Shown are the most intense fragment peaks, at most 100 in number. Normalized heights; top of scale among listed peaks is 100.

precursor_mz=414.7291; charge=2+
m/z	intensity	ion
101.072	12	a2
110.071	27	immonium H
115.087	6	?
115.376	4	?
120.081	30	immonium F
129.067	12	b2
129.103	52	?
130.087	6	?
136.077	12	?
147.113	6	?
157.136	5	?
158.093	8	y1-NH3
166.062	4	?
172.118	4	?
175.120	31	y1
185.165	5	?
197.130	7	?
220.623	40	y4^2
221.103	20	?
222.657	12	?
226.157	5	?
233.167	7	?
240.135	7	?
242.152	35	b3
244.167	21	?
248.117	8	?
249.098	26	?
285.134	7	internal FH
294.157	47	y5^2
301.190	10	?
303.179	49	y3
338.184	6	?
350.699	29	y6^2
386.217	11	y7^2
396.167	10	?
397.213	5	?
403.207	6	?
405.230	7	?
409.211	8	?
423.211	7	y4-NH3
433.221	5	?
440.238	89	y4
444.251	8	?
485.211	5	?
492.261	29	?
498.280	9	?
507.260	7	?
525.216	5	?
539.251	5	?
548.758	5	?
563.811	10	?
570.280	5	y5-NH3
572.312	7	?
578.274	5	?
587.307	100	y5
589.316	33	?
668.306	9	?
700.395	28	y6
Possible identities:
1. GALFHGAR (very strong, 99%)
Modifications: none
Monoisotopic mass: 827.4402 Da
Mass error: +4.1 ppm
Cleavages seen: 6 of 7
Protein match: 16S rRNA (Guanine(966)-N(2))-methyltransferase RsmD (rsmD, A0A4P6HLN9)

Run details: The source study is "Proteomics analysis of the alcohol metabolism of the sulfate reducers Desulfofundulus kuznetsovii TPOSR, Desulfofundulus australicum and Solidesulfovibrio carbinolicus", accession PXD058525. Experimental condition: material: cells; genotype: wild type; treatment: electron donor: ethanol; dose: 20 mM; medium: sulfate basal medium with cobalt and vitamin B12; time: mid-exponential phase. Cleaved with trypsin. Instrument = Orbitrap Exploris 480; fragmentation = HCD.